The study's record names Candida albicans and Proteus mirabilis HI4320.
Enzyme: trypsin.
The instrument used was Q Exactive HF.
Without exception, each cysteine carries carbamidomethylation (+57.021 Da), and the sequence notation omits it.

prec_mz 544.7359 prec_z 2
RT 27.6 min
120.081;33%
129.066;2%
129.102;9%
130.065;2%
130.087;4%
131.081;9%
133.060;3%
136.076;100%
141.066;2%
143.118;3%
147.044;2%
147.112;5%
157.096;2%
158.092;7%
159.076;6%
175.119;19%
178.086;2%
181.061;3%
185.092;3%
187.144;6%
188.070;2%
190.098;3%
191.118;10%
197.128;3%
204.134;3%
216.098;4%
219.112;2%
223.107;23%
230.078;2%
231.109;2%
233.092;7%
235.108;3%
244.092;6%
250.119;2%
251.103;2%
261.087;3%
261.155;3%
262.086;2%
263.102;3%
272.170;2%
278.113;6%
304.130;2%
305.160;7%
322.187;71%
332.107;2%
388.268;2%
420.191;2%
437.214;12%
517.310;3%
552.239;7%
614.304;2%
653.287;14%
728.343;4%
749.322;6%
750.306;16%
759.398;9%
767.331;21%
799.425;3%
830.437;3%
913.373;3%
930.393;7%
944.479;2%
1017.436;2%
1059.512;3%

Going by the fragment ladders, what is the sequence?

Since the precursor at m/z 544.7359 has charge 2+, its neutral mass is 1087.457 Da.

y ladder (C-terminus first), start = water + proton (19.018):
y1 175.119: +156.101 = R
y2 322.187: +147.068 = F
y3 437.214: +115.027 = D
y4 552.239: +115.025 = perhaps D
y5 653.287: +101.048 = T
y6 767.331: +114.044 = N
y7 930.393: +163.062 = Y
Final y -> MH+: 158.07 = a gap (could be A + S, or G + T, in either order)

Together the steps give (158.07 Da)YNT(115.025 Da)DFR, with each open stretch written as its mass.

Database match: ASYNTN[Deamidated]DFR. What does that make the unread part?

- AS: calculated 158.069, observed 158.07
- N[Deamidated]: calculated 115.027, observed 115.025
Its calculated mass is 1087.457 Da, and the precursor gives 1087.457.

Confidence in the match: 99%
Ions assigned:
* 175.119 = y1
* 322.187 = y2
* 437.214 = y3
* 552.239 = y4
* 653.287 = y5
* 767.331 = y6
* 930.393 = y7
* 159.076 = b2
* 158.092 = y1-NH3
* 305.160 = y2-NH3
* 420.191 = y3-NH3
* 749.322 = y6-H2O
* 750.306 = y6-NH3
* 913.373 = y7-NH3
* 141.066 = b2-H2O
* 304.130 = b3-H2O
* 131.081 = a2
* 216.098 = internal NT
* 223.107 = internal SY-CO
* 233.092 = internal SY-H2O
* 235.108 = internal DF-CO
* 250.119 = internal YN-CO
* 251.103 = internal SY
* 263.102 = internal DF
* 278.113 = internal YN
* 332.107 = internal TN[Deamidated]D
* 120.081 = immonium F
* 136.076 = immonium Y